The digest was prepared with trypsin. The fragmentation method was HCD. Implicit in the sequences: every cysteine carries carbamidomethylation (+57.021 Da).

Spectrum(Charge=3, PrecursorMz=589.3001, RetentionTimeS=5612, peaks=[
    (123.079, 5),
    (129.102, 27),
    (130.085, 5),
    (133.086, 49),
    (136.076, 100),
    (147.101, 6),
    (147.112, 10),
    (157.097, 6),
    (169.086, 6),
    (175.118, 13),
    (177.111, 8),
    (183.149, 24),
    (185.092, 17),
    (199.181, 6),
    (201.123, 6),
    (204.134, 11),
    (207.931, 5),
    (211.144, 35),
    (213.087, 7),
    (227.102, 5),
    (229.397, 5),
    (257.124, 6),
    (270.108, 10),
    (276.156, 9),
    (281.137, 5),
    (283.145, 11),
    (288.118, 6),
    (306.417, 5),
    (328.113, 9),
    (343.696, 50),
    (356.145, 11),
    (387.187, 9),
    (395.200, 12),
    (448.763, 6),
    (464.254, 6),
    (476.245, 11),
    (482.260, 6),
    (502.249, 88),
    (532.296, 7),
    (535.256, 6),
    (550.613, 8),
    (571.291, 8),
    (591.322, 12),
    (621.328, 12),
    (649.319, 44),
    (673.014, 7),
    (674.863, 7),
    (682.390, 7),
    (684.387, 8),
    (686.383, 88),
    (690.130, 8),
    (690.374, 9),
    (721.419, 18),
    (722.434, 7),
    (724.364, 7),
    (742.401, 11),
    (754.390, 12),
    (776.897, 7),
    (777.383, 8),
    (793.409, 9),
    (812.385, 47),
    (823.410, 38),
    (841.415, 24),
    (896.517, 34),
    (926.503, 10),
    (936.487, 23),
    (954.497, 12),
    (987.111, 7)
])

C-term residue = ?
Lysine [K].

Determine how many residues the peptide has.
14 residues in total.

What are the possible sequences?
[Carbamyl]-ITHPVYSLYFPEEK, confident, 99%

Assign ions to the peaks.
mz,ion
147.112,y1+
276.156,y2+
502.249,y4+
649.319,y5+
812.385,y6+
157.097,b1+
395.200,b3+
591.322,b5+
754.390,b6+
841.415,b7+
954.497,b8+
130.085,y1-NH3+
387.187,y3-H2O+
823.410,b7-H2O+
936.487,b8-H2O+
129.102,a1+
926.503,a8+
201.123,internal SL
227.102,internal PE
356.145,internal PEE
136.076,immonium Y

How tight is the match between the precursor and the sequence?
We calculate m/z 589.2980, so the error is +3.5 ppm.

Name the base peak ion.
The peak at m/z 136.076 belongs to immonium Y, i.e. the immonium ion of tyrosine.